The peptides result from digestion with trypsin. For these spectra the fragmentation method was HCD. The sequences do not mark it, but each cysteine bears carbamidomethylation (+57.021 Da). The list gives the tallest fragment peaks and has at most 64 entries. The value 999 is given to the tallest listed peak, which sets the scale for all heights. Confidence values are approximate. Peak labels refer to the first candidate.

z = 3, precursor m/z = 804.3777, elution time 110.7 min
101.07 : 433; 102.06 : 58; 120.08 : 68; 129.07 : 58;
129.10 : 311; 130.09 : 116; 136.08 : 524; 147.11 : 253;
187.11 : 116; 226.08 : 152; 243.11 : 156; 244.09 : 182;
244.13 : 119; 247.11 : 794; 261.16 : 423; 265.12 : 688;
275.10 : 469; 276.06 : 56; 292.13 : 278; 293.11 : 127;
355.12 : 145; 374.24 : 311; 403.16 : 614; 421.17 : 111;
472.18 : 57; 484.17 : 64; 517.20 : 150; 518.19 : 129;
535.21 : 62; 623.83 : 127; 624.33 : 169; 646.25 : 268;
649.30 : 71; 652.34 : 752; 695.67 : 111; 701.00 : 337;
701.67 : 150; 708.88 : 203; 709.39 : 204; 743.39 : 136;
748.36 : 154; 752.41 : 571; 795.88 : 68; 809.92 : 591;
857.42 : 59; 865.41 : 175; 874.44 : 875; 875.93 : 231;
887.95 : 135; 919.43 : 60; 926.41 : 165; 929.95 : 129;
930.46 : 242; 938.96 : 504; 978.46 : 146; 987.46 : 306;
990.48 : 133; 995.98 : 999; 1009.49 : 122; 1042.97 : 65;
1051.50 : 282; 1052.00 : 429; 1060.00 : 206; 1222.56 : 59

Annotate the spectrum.
ion	m/z
y1 +K	147.11
y2 +N	261.16
y3 +I	374.24
y5 +CD	649.30
y6 +V	748.36
y11++	623.83
y12++ +G	652.34
y13++ +L	708.88
y14++ +S	752.41
y15++ +D	809.92
y16++ +E	874.44
y17++ +E	938.96
y18++ +N	995.98
y19++ +Q	1060.00
b2 +EY	293.11
b3 +Q	421.17
b4 +N	535.21
y1-H2O	129.10
y1-NH3	130.09
y2-NH3	244.13
y14-H2O++	743.39
y16-H2O++	865.41
y17-H2O++	929.95
y17-NH3++	930.46
y18-NH3++	987.46
y19-NH3++	1051.50
b2-H2O	275.10
b3-H2O	403.16
b4-H2O	517.20
b4-NH3	518.19
b5-H2O	646.25
a1	102.06
a2	265.12
int NE-H2O	226.08
int QN	243.11
int NE	244.09
int CD	276.06
int YQ	292.13
Q immonium	101.07
Y immonium	136.08
y11++ 13C	624.33
y19-NH3++ 13C	1052.00

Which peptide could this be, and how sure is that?
EYQNEEDSLGGSRVVVCDINK
Match confidence: almost certain
Alternative assignments: none found

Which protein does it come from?
2-methoxy-6-polyprenyl-1,4-benzoquinol methylase, mitochondrial (COQ5, Q5HYK3), residues 154 to 174.

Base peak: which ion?
m/z 995.98, ion y18++, the last 18 residues (NEEDSLGGSRVVVCDINK), charge 2+.